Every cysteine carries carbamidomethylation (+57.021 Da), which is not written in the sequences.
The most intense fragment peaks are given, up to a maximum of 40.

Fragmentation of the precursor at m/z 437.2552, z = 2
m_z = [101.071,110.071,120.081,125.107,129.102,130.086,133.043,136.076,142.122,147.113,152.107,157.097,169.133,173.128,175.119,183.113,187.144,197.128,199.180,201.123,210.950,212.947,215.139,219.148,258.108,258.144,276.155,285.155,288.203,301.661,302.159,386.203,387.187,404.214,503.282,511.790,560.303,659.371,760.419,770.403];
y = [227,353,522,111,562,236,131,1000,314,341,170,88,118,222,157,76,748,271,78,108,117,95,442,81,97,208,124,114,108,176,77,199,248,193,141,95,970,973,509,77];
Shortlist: {"LTVGVQEK": "very high, 99%"}
PTMs: none
Formula: C38H68N10O13
Theoretical neutral mass: 872.4967 Da
Error: -1.0 ppm
Share of listed intensity explained: 65%
Cleavages seen: 7 of 7
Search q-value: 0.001
Protein match: Apolipoprotein A-IV (Apoa4, P06728)
Specificity: one end was not made by the enzyme
Order taken from the database: none
Ions assigned:
  101.071 imm. Q
  129.102 y(1)-H2O+
  130.086 y(1)-NH3+
  147.113 y(1)+
  157.097 int(VG)
  173.128 int(TV-CO)
  183.113 int(TV-H2O)
  187.144 a(2)+
  197.128 b(2)-H2O+
  201.123 int(TV)
  215.139 b(2)+
  258.108 int(QE)
  258.144 y(2)-H2O+
  276.155 y(2)+
  285.155 int(GVQ)
  386.203 y(3)-H2O+
  387.187 y(3)-NH3+
  404.214 y(3)+
  503.282 y(4)+
  560.303 y(5)+
  659.371 y(6)+
  760.419 y(7)+

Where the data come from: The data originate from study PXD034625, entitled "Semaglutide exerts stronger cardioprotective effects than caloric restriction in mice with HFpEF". The biological source of the sample is Mus musculus. Conditions of this sample: material: blood plasma. Enzyme: trypsin. The peptide ions were fragmented by HCD.